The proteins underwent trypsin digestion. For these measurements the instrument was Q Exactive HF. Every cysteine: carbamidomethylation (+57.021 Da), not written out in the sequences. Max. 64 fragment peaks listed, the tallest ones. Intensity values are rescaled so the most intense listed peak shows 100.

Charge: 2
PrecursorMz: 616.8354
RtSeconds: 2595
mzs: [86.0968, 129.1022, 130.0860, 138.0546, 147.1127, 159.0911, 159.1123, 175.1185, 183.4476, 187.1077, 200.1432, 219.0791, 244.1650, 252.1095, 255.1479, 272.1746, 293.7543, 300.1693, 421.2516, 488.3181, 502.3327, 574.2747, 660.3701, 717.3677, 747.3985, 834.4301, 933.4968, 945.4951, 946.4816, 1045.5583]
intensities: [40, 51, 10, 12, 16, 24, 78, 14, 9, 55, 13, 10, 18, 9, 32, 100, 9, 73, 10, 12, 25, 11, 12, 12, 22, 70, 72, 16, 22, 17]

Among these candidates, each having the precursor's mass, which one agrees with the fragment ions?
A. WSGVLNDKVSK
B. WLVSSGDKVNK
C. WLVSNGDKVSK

WLVSSGDKVNK, labeled B. Match counts for b and y ions: 1 for A, 7 for B and 5 for C.

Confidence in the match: near certain
Explained peaks: 86.0968 imm L/I; 129.1022 y1-H2O; 130.0860 y1-NH3; 147.1127 y1; 159.0911 imm W; 159.1123 int(VS-CO); 187.1077 int(VS); 272.1746 a2; 300.1693 b2; 488.3181 y4; 660.3701 y6; 747.3985 y7; 834.4301 y8; 933.4968 y9